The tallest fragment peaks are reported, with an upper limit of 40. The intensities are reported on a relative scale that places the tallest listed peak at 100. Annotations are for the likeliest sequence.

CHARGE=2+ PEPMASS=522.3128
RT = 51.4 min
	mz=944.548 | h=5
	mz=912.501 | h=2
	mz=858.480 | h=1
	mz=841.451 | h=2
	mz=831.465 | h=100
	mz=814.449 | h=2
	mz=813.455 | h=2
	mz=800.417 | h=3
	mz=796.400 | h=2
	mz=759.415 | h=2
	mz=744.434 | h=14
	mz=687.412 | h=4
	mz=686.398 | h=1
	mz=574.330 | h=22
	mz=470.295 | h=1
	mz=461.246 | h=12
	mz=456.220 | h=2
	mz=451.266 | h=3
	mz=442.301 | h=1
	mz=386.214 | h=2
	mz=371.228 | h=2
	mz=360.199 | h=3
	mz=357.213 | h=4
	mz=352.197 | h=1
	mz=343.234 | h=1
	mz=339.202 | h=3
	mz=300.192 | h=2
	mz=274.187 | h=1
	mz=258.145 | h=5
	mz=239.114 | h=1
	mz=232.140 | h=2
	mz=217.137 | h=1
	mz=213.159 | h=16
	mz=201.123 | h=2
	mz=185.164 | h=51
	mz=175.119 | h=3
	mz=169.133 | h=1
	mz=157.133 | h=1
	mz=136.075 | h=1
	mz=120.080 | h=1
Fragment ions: y1 = 175.119, y2 = 232.140, y3 = 360.199, y4 = 461.246, y5 = 574.330, y6 = 687.412, y7 = 744.434, y8 = 831.465, y9 = 944.548, b2 = 213.159, b3 = 300.192, b4 = 357.213, b5 = 470.295, y8-H2O = 813.455, b4-H2O = 339.202, a2 = 185.164, a5 = 442.301, int. IS = 201.123, int. ISG = 258.145, int. ISGI = 371.228
Shortlist: {"VISGILTQGR": 0.99}
Elemental formula: C45H82N14O14; Precursor error: -2.3 ppm; Share of listed intensity explained: 89%; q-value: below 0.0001; Protein match: Retinoschisin (RS1, O15537); Position in protein: 132-141; Species: Homo sapiens

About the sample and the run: The sample comes from Homo sapiens. Conditions of this sample: material: retinal pigment epithelium, organelle-enriched fraction; clinical group: early AMD (Minnesota Grading System stage 2). Proteins were proteolysed with trypsin. What were the spectra measured on? Orbitrap Fusion Lumos.